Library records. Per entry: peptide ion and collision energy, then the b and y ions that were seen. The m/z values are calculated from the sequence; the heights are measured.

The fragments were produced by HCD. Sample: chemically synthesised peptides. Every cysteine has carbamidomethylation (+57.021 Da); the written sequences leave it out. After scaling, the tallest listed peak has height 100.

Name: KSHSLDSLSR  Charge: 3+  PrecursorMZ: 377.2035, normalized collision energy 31
175.119  39 (y1)
177.100  4 (b3^2)
188.121  2 (y3^2)
216.134  2 (b2)
220.616  6 (b4^2)
231.637  1 (y4^2)
262.151  66 (y2)
277.158  2 (b5^2)
289.151  1 (y5^2)
334.672  6 (b6^2)
353.193  12 (b3)
375.235  34 (y3)
378.188  3 (b7^2)
440.225  13 (b4)
457.738  4 (y8^2)
462.267  100 (y4)
501.254  5 (y9^2)
553.309  3 (b5)
577.294  97 (y5)
668.336  1 (b6)
690.378  13 (y6)
755.368  2 (b7)
777.410  17 (y7)

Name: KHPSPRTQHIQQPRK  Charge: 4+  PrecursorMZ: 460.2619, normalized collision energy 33
147.113  17 (y1)
385.238  12 (y6^2)
400.267  29 (y3)
524.962  100 (y13^3)
570.648  19 (y14^3)
656.384  51 (y5)
694.897  21 (y11^2)
738.413  18 (y12^2)
786.940  17 (y13^2)

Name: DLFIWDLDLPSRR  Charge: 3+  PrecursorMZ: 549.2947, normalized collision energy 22
175.119  1 (y1)
229.118  20 (b2)
314.698  3 (y5^2)
372.212  1 (y6^2)
376.187  18 (b3)
428.754  3 (y7^2)
486.267  6 (y8^2)
489.271  4 (b4)
515.305  1 (y4)
579.307  65 (y9^2)
628.389  2 (y5)
635.849  56 (y10^2)
675.350  1 (b5)
709.383  100 (y11^2)
765.925  1 (y12^2)
790.377  1 (b6)

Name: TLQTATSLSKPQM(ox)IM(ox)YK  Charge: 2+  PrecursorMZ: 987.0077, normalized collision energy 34
147.113  23 (y1)
215.139  63 (b2)
310.176  48 (y2)
343.198  57 (b3)
444.245  38 (b4)
457.212  34 (y3)
515.282  12 (b5)
570.296  13 (y4)
717.331  17 (y5)
942.442  100 (y7)
1157.569  44 (y9)
1270.653  14 (y10)
1458.733  20 (y12)
1529.770  14 (y13)
1630.818  13 (y14)

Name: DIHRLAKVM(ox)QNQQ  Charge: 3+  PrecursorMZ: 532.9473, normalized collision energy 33
147.076  100 (y1)
229.118  8 (b2)
261.643  8 (b4^2)
275.135  4 (y2)
318.185  8 (b5^2)
353.703  8 (b6^2)
366.177  13 (b3)
389.178  1 (y3)
417.751  11 (b7^2)
522.278  15 (b4)
538.282  1 (y9^2)
540.803  13 (b9^2)
604.832  20 (b10^2)
635.362  7 (b5)
661.854  33 (b11^2)
684.862  4 (y11^2)
706.399  22 (b6)
725.883  17 (b12^2)
834.494  6 (b7)
933.563  4 (b8)
1080.598  1 (b9)

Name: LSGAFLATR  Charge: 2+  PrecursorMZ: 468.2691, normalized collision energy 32
175.119  19 (y1)
201.123  34 (b2)
258.145  13 (b3)
276.167  5 (y2)
329.182  6 (b4)
347.204  19 (y3)
460.288  33 (y4)
607.356  43 (y5)
678.393  13 (y6)
735.415  100 (y7)
822.447  87 (y8)

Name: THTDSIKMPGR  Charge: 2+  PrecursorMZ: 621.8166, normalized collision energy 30
175.119  25 (y1)
232.140  4 (y2)
239.114  84 (b2)
329.193  25 (y3)
340.162  9 (b3)
460.234  20 (y4)
502.763  16 (y9^2)
542.221  4 (b5)
571.293  30 (y10^2)
588.329  23 (y5)
788.445  28 (y7)
903.472  33 (y8)
1004.519  100 (y9)

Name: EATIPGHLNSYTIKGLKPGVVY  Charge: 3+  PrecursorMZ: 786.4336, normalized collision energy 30
182.081  15 (y1)
201.087  19 (b2)
281.150  8 (y2)
302.135  63 (b3)
415.219  7 (b4)
480.797  5 (y9^2)
534.292  34 (y5)
662.387  7 (y6)
706.352  2 (b7)
769.932  2 (y14^2)
775.471  2 (y7)
826.475  7 (y15^2)
832.493  37 (y8)
895.004  7 (y16^2)
923.515  8 (y17^2)
960.588  11 (y9)
972.041  100 (y18^2)
1028.583  4 (y19^2)
1073.672  3 (y10)
1174.719  4 (y11)
1284.622  3 (b12)
1337.783  2 (y12)
1538.858  3 (y14)

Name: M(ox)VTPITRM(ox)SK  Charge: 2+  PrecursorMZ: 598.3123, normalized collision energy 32
147.113  9 (y1)
234.145  3 (y2)
247.111  87 (b2)
348.159  55 (b3)
381.180  2 (y3)
424.737  27 (y7^2)
475.260  37 (y8^2)
524.795  2 (y9^2)
537.281  4 (y4)
558.296  4 (b5)
638.329  8 (y5)
751.413  4 (y6)
848.466  100 (y7)
949.514  44 (y8)
1048.582  4 (y9)

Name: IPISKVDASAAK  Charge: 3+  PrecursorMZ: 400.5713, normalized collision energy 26
147.113  9 (y1)
211.144  18 (b2)
218.150  5 (y2)
289.187  2 (y3)
331.179  1 (y7^2)
376.219  4 (y4)
377.229  1 (b7^2)
395.227  7 (y8^2)
438.743  36 (y9^2)
447.256  13 (y5)
495.285  36 (y10^2)
543.811  100 (y11^2)
562.283  18 (y6)
661.352  22 (y7)
789.446  8 (y8)
876.479  40 (y9)
989.563  4 (y10)

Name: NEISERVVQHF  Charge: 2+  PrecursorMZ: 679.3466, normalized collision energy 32
166.086  6 (y1)
244.093  35 (b2)
303.145  51 (y2)
357.177  8 (b3)
365.180  3 (b6^2)
414.714  3 (b7^2)
431.204  5 (y3)
444.209  1 (b4)
464.248  2 (b8^2)
501.262  2 (y8^2)
528.278  3 (b9^2)
530.272  3 (y4)
557.804  8 (y9^2)
596.807  14 (b10^2)
622.325  4 (y10^2)
629.341  2 (y5)
729.353  7 (b6)
785.442  4 (y6)
828.421  10 (b7)
914.484  4 (y7)
927.489  27 (b8)
1001.516  32 (y8)
1055.548  100 (b9)
1114.600  20 (y9)
1192.607  1 (b10)

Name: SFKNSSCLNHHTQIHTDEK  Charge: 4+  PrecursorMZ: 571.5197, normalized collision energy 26
147.113  11 (y1)
235.108  7 (b2)
276.155  45 (y2)
453.885  4 (y11^3)
486.243  4 (y8^2)
492.230  5 (y4)
514.569  6 (b13^3)
552.263  4 (b14^3)
554.773  9 (y9^2)
564.278  5 (b5)
597.950  6 (b15^3)
602.944  6 (y15^3)
623.302  12 (y10^2)
629.289  8 (y5)
640.959  24 (y16^3)
669.974  100 (b17^3)
680.324  7 (y11^2)
683.657  27 (y17^3)
712.989  17 (b18^3)
742.373  5 (y6)
816.881  7 (y13^2)
827.891  6 (b14^2)
860.397  12 (y14^2)
1175.526  4 (b10)